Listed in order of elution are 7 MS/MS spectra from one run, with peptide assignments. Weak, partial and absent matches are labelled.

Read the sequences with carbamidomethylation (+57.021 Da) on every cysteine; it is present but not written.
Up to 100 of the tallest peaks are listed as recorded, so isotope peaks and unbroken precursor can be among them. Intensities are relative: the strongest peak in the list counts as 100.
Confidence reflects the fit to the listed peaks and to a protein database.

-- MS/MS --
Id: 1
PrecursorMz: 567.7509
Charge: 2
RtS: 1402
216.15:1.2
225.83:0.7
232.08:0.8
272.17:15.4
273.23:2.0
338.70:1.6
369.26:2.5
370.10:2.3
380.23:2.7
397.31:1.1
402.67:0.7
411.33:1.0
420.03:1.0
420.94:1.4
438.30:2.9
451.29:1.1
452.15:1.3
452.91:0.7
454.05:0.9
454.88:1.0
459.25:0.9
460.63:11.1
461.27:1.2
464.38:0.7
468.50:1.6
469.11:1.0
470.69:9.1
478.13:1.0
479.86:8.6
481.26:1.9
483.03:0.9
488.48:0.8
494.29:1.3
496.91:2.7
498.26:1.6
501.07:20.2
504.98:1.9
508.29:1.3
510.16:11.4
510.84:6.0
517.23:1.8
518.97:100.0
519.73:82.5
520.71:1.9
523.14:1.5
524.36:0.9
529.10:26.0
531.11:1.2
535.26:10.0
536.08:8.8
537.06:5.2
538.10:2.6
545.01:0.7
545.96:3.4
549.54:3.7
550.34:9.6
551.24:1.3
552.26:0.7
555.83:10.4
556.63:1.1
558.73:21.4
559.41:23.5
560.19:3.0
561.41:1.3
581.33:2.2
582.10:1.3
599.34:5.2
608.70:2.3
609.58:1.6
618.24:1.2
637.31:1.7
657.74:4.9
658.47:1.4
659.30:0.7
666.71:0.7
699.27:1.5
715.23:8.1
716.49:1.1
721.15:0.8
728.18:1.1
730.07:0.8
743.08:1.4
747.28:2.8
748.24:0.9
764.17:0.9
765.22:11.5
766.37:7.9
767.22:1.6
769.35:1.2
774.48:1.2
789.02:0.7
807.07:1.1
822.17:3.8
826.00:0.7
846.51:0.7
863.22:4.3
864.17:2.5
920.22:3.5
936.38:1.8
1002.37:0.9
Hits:
1. TPGNQTPS(+79.97)PR	very strong, 98%
Molecular formula: C43H72N15O19P; Calculated mass: 1133.4867 Da
Identified fragments: y2 at 272.17, b4 at 370.10, y4-H3PO4 at 438.30, prec-H3PO4++ at 518.97, y4 at 536.08, prec-H2O++ at 558.73, prec-NH3++ at 559.41, y6-H2O at 747.28, y6 or b8-H3PO4 at 765.22, b8 at 863.22, b8 M+1 at 864.17

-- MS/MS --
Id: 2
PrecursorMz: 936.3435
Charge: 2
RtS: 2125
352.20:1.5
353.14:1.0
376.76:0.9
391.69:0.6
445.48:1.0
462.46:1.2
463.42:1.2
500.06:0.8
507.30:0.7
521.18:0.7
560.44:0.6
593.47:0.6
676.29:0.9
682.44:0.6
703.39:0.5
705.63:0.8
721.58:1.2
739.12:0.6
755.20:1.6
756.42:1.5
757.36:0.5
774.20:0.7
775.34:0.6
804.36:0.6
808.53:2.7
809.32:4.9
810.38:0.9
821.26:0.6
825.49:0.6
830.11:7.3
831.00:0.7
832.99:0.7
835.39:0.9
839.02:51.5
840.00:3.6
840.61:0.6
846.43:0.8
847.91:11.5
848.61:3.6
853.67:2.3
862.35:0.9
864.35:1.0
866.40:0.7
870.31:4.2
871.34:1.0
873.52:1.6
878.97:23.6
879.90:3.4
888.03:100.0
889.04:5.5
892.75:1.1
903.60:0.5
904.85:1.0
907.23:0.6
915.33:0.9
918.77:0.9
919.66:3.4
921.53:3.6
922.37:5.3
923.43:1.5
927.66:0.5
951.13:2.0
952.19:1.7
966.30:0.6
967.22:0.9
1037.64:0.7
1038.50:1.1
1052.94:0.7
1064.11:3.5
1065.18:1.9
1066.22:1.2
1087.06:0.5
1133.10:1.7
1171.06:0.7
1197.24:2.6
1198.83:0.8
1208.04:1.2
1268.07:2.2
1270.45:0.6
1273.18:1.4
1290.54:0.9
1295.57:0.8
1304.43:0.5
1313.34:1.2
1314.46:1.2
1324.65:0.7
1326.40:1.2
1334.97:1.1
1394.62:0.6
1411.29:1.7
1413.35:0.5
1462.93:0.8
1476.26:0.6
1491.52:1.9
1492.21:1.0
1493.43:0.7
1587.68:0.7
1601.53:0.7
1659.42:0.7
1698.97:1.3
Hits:
1. GRS(+79.97)S(+79.97)GACDISQMSAER	strong, 90%
Molecular formula: C64H112N24O33P2S2; Calculated mass: 1870.6740 Da
Identified fragments: y7 at 808.53, y14++ at 830.11, y8 at 921.53, b8 at 951.13, b9 at 1064.11, b9 M+1 at 1065.18

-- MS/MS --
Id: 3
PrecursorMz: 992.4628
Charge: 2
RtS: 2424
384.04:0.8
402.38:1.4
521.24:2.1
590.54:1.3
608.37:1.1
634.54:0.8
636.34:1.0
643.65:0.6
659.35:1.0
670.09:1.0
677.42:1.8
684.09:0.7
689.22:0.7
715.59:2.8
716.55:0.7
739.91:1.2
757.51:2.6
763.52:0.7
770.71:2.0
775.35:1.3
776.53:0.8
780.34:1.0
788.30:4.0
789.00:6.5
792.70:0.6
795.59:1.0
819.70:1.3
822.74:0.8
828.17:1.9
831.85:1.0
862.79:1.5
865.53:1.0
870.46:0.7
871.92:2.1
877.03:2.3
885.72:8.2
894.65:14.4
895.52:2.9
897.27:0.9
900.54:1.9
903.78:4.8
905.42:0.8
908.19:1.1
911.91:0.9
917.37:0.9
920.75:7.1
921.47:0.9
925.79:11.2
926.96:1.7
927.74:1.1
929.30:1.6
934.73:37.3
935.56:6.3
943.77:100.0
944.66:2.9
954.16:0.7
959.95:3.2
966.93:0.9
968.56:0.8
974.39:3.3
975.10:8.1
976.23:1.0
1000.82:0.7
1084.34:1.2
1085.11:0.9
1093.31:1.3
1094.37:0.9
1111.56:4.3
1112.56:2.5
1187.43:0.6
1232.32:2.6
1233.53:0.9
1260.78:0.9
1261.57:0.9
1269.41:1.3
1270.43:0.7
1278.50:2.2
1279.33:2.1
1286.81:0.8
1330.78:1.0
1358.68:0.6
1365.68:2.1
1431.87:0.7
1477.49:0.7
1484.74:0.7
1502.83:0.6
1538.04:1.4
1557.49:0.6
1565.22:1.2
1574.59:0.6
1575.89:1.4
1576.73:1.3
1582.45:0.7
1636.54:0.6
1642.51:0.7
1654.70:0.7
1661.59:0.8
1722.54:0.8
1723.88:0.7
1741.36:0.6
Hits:
1. SGPS(+79.97)PLSS(+79.97)PNGKLTVASPK	strong, 90%
2. S(+79.97)GPSPLSS(+79.97)PNGKLTVASPK	very weak, 5%
Molecular formula: C79H136N22O33P2; Calculated mass: 1982.9115 Da
Identified fragments (top candidate): b6-H3PO4 at 521.24, b7-H3PO4 at 608.37, y7 at 715.59, y7 M+1 at 716.55, b8-H3PO4 at 775.35, b8-H3PO4 M+1 at 776.53, y15++ at 788.30, y17++ at 920.75, prec-H3PO4++ at 943.77, y11 at 1111.56, y11 M+1 at 1112.56, y12 at 1278.50, y12 M+1 at 1279.33, y13 at 1365.68

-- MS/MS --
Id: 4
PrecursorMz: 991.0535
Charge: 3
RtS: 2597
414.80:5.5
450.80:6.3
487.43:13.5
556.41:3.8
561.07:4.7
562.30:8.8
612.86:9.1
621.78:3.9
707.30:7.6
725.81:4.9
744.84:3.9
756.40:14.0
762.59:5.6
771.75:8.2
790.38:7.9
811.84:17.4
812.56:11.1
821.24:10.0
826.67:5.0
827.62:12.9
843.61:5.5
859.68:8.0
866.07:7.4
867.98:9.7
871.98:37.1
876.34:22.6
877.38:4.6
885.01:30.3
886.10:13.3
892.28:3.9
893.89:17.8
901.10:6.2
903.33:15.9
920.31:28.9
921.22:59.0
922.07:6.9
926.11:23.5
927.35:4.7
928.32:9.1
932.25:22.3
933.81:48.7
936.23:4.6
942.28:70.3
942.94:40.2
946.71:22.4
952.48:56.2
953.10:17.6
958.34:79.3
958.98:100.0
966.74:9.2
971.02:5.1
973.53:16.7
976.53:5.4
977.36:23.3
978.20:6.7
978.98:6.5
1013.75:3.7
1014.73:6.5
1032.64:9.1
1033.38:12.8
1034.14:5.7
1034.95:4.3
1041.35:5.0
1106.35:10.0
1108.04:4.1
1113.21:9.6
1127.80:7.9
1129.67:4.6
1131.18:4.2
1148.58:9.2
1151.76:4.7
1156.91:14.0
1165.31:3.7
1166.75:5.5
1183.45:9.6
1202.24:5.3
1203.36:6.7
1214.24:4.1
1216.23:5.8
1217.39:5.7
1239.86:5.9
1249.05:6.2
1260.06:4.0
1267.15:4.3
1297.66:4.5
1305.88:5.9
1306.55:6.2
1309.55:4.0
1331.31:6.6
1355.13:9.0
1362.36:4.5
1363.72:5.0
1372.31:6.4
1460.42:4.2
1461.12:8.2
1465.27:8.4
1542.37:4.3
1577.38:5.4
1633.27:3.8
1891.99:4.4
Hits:
1. FDDS(+79.97)DTEQIAEEGDDNLANSAS(+79.97)PSKR	moderate, 65%
2. FDDSDT(+79.97)EQIAEEGDDNLANSAS(+79.97)PSKR	very weak, 15%
3. FDDS(+79.97)DTEQIAEEGDDNLANS(+79.97)ASPSKR	very weak, 15%
Identified fragments (top candidate): y8-H3PO4++ at 414.80, y4 at 487.43, y5-H3PO4 at 556.41, b5-H3PO4 at 562.30, y11++ at 612.86, y14++ at 756.40, y21+++ or y15-H3PO4++ at 771.75, y15-H2O++ at 811.84, y7 or y15-NH3++ at 812.56, y15++ at 821.24, y17-H3PO4++ at 871.98, y16-H2O++ at 876.34, y16++ at 885.01, b8-H3PO4 at 920.31, y17++ at 921.22, y18-H3PO4++ at 928.32, y25+++ at 942.28, prec-H3PO4+++ at 958.34, y18++ at 977.36, y19-H2O++ at 1032.64, b9-H3PO4 at 1033.38, y20++ at 1106.35, y21++ at 1156.91, y22-H3PO4++ at 1165.31, y22++ at 1214.24, y23++ at 1297.66, y24++ at 1355.13, y25-H3PO4++ at 1363.72, b12 at 1460.42

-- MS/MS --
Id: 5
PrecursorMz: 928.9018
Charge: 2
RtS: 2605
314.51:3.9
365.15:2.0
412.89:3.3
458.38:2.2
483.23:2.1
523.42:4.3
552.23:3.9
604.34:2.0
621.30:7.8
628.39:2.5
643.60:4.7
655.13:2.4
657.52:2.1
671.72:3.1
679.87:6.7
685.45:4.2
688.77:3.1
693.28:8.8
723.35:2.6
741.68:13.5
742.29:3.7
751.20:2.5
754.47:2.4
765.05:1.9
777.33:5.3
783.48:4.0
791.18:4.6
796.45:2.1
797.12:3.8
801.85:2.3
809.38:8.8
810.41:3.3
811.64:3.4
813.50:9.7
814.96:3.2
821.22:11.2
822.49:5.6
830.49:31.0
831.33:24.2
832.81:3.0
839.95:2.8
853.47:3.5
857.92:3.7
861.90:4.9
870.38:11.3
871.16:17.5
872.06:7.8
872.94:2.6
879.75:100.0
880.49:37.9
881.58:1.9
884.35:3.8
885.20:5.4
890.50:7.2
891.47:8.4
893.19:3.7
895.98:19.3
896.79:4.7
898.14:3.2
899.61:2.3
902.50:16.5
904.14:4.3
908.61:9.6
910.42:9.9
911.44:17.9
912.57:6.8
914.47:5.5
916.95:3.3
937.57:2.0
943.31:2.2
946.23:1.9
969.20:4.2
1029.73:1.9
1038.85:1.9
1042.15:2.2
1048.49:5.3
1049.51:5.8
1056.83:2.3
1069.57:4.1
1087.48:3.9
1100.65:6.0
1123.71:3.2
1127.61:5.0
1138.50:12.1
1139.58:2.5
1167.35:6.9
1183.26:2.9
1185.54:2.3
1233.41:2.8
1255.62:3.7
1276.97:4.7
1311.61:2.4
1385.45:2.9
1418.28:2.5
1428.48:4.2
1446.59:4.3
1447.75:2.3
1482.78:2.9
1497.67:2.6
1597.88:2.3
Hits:
1. SESAPSLHPYS(+79.97)PLS(+79.97)PK	very strong, 98%
Molecular formula: C76H119N19O31P2; Calculated mass: 1855.7795 Da
Identified fragments: y5-H3PO4 at 523.42, y5-NH3 at 604.34, y5 at 621.30, y11++ or y12-H3PO4++ at 693.28, y12++ at 741.68, b8 at 809.38, b8 M+1 at 810.41, y14++ at 821.22, y7-H3PO4 at 853.47, prec-H3PO4++ at 879.75, y8 at 1048.49, b10 at 1069.57, y9-H3PO4 at 1087.48, b11-H3PO4 at 1138.50, b11-H3PO4 M+1 at 1139.58, y9 at 1185.54, y11 at 1385.45, b13 at 1446.59, b13 M+1 at 1447.75, y12 at 1482.78

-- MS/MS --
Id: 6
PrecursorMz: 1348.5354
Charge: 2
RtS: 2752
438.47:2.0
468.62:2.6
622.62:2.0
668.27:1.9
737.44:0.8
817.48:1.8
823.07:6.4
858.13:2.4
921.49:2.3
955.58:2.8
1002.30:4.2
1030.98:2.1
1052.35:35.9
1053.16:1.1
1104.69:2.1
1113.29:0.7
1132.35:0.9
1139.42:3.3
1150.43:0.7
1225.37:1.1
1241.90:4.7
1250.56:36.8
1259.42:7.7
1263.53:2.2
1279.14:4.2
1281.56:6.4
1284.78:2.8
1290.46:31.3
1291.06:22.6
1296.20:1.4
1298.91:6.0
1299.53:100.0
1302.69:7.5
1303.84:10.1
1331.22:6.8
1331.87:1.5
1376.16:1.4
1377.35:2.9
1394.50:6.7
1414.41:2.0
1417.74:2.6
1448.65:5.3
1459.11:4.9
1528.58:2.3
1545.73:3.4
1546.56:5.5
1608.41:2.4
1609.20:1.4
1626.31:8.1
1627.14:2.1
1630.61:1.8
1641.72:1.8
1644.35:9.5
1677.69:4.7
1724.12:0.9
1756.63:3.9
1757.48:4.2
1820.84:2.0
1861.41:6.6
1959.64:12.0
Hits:
1. NRS(+79.97)PS(+79.97)DSDMEDYSPPPSLSEVAR	weak, 50%
2. NRS(+79.97)PSDS(+79.97)DMEDYSPPPSLSEVAR	weak, 40%
3. NRSPS(+79.97)DS(+79.97)DMEDYSPPPSLSEVAR	very weak, 5%
Identified fragments (top candidate): y8 at 858.13, y9 at 955.58, b8-NH3 at 1002.30, y10 at 1052.35, y10 M+1 at 1053.16, y11 at 1139.42, b10 at 1279.14, y22++ at 1291.06, b11-H3PO4 at 1296.20, prec-H3PO4++ at 1299.53, y12 at 1302.69, b11-NH3 at 1377.35, b11 at 1394.50, y13 at 1417.74, b12-H3PO4 at 1459.11, y14-H2O at 1528.58, b13-H2O at 1626.31, b13-H2O M+1 at 1627.14, b13 at 1644.35, y15 at 1677.69

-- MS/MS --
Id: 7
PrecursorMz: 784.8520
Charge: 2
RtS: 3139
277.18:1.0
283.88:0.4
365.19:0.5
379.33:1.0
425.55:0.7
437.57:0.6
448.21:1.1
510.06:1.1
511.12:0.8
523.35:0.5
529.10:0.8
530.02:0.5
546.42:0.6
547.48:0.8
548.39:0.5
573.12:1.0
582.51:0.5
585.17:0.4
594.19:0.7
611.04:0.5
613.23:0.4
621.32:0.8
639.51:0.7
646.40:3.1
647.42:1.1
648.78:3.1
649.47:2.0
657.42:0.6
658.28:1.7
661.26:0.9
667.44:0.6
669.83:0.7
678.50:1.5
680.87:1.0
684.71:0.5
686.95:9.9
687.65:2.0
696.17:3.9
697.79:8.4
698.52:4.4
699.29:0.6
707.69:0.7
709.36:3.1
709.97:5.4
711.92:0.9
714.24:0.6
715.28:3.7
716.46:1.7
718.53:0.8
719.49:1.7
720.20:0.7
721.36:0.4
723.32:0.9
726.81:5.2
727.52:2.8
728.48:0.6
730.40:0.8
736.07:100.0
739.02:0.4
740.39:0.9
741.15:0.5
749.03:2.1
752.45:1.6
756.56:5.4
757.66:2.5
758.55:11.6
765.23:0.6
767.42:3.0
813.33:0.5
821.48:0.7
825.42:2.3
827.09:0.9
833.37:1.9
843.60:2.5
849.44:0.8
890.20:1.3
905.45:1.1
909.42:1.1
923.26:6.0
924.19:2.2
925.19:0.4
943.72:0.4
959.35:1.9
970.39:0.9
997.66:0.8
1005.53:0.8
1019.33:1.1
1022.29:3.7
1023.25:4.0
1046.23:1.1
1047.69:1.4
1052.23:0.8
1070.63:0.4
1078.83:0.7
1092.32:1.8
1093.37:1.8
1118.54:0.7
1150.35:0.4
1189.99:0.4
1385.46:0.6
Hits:
1. SSPFKVS(+79.97)PLS(+79.97)FGR	very strong, 99%
Molecular formula: C65H103N17O24P2; Calculated mass: 1567.6837 Da
Identified fragments: b6 at 646.40, b6 M+1 at 647.42, y11++ or b12++ at 697.79, b7-H3PO4 at 715.28, b7-H3PO4 M+1 at 716.46, prec-H3PO4++ at 736.07, y7-H3PO4 at 825.42, y7 at 923.26, y8 at 1022.29, b9 at 1023.25

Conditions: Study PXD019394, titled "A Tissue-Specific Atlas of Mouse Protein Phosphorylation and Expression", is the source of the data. Biological source: Mus musculus. Part of a tissue atlas of mouse protein expression and phosphorylation across nine tissues. These runs hold brain protein expression profiled by GeLC-MS, with 12 gel slices, and testis phosphoproteome profiled by SCX fractionation and IMAC enrichment, with 12 fractions each injected twice. The proteins were cleaved with trypsin. Fragmentation: CID; instrument: LTQ Orbitrap. MS2 resolution: low (0.5 m/z tolerance).